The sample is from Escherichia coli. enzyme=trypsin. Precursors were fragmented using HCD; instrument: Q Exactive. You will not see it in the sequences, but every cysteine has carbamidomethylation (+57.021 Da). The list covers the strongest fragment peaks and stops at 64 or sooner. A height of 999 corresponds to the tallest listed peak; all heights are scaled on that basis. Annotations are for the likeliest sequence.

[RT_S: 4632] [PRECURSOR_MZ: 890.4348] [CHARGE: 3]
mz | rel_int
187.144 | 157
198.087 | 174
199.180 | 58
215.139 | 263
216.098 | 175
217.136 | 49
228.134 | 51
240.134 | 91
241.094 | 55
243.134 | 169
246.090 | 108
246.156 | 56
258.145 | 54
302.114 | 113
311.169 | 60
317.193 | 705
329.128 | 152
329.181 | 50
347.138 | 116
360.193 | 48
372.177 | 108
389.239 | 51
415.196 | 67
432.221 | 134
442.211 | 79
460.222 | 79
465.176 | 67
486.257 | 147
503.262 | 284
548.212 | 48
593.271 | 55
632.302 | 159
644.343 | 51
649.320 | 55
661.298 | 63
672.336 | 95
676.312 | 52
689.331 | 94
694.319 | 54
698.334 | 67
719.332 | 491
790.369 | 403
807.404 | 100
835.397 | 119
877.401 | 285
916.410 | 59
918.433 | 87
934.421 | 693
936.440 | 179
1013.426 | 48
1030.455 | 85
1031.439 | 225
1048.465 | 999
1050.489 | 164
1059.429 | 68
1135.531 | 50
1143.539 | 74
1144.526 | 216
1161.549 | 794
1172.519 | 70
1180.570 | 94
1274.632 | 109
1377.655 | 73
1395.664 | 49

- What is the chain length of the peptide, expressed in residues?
  24 amino acid residues.

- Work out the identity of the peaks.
  246.156 -> y2 +AR, 317.193 -> y3 +A, 432.221 -> y4 +D, 503.262 -> y5 +A, 632.302 -> y6 +E, 719.332 -> y7 +S, 790.369 -> y8 +A, 877.401 -> y9 +S, 934.421 -> y10 +G, 1048.465 -> y11 +N, 1161.549 -> y12 +I, 1274.632 -> y13 +I, 243.134 -> b2 +IE, 486.257 -> b4 +KD, 672.336 -> b5 +W, 835.397 -> b6 +Y, 936.440 -> b7 +T, 1180.570 -> b9 +LM, 1395.664 -> b11 +NT, 698.334 -> b11++, 415.196 -> y4-NH3, 916.410 -> y10-H2O, 1030.455 -> y11-H2O, 1031.439 -> y11-NH3, 1143.539 -> y12-H2O, 1144.526 -> y12-NH3, 918.433 -> b7-H2O, 1377.655 -> b11-H2O, 689.331 -> b11-H2O++, 215.139 -> a2, 644.343 -> a5, 807.404 -> a6, 198.087 -> internal-NT-H2O, 216.098 -> internal-NT, 228.134 -> internal-IN, 240.134 -> internal-EK-H2O, 246.090 -> internal-MN, 258.145 -> internal-EK, 302.114 -> internal-DW, 311.169 -> internal-NTI-H2O, 329.128 -> internal-MNT-H2O, 329.181 -> internal-NTI, 347.138 -> internal-MNT, 460.222 -> internal-TLMN, 465.176 -> internal-DWY, 593.271 -> internal-KDWY

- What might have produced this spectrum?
  1) IEKDWYTLMNTIINGSASEADAAR | almost certain, 99%

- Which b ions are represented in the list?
  b2, b4, b5, b6, b7, b9 and b11.